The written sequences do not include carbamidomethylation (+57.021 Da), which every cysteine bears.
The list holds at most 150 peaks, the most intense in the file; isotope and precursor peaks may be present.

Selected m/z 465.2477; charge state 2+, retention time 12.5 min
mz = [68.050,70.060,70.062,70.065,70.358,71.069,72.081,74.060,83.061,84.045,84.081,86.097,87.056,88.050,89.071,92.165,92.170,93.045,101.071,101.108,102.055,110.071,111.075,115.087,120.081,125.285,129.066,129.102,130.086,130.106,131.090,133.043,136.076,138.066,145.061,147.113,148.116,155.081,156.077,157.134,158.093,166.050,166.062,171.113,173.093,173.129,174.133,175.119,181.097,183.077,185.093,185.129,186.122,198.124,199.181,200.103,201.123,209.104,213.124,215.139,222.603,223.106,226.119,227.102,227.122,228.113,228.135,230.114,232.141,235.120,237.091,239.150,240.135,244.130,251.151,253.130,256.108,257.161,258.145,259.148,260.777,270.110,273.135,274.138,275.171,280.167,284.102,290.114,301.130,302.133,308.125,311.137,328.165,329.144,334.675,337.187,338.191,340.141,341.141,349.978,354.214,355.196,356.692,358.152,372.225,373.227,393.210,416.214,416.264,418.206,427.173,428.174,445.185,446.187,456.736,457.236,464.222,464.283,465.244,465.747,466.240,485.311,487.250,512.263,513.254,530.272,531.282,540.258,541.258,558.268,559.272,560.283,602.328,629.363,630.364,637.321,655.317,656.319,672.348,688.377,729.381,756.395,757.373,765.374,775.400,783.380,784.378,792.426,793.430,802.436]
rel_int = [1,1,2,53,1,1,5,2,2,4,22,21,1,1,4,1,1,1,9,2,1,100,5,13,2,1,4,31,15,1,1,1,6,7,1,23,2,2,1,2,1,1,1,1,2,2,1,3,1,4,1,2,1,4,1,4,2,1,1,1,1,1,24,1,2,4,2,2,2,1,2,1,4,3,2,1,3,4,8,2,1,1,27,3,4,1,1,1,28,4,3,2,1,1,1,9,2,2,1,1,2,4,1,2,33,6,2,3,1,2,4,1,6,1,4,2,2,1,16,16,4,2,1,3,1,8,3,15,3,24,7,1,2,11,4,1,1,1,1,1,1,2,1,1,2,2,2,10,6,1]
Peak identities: y1 at 147.113 | y2 at 275.171 | y3 at 372.225 | y4 at 485.311 | y6 at 629.363 | y7 at 792.426 | b2 at 301.130 | b3 at 358.152 | b4 at 445.185 | b5 at 558.268 | b6 at 655.317 | b6++ at 328.165 | b7 at 783.380 | y1-H2O at 129.102 | y1-NH3 at 130.086 | y2-H2O at 257.161 | y2-NH3 at 258.145 | y3-H2O at 354.214 | y3-NH3 at 355.196 | y7-NH3 at 775.400 | b3-H2O at 340.141 | b4-H2O at 427.173 | b5-H2O at 540.258 | b7-H2O at 765.374 | a2 at 273.135 | a5 at 530.272 | prec-NH3++ at 456.736 | prec++ at 465.244 | internal GS at 145.061 | internal SL-CO at 173.129 | internal PQ-CO at 198.124 | internal SL at 201.123 | internal PQ at 226.119 | internal YGS-H2O at 290.114 | internal YGS at 308.125 | immonium P at 70.065 | immonium Q-NH3 at 84.045 | immonium K-NH3 at 84.081 | immonium L/I at 86.097 | immonium Q at 101.071 | immonium K at 101.108 | immonium H at 110.071 | immonium Y at 136.076 | immonium P iso1 at 71.069 | immonium H iso1 at 111.075 | y1-H2O iso1 at 130.106 | y1-NH3 iso1 at 131.090 | y1 iso1 at 148.116 | internal PQ iso1 at 227.122 | y2-NH3 iso1 at 259.148 | a2 iso1 at 274.138 | b2 iso1 at 302.133 | b3-H2O iso1 at 341.141 | y3 iso1 at 373.227 | b4-H2O iso1 at 428.174 | b4 iso1 at 446.187 | prec-NH3++ iso1 at 457.236 | prec++ iso1 at 465.747 | b5-H2O iso1 at 541.258 | b5 iso1 at 559.272 | y6 iso1 at 630.364 | b6 iso1 at 656.319 | y7 iso1 at 793.430
Proposed peptides:
  HYGSLPQK (confidence 0.99)
Modifications: none
Calculated mass: 928.4767 Da
Error: +4.5 ppm
Matched intensity: 79%
Bond coverage: 7 of 7
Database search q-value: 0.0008
Protein match: Myelin basic protein (Mbp, P04370)
Protein positions: 198-205
Observed mass: 928.481 Da
Cleavage: one end was not made by the enzyme
Order taken from the database: none

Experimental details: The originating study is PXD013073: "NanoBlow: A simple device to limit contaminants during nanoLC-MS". Sample source (organism): Mus musculus. Whole mouse brain lysed in SDC, reduced/alkylated, trypsin digested, HLB-SPE cleanup; Easy-nLC 1000 with 7 cm C18-AQ column, 12 or 120 min gradients, Q Exactive positive mode, top-15 DDA HCD. Conditions of this sample: material: brain tryptic digest; dose: 500 ng peptide injected. Proteins were subjected to digestion with trypsin. Tandem mass spectra were obtained on Q Exactive by means of HCD fragmentation.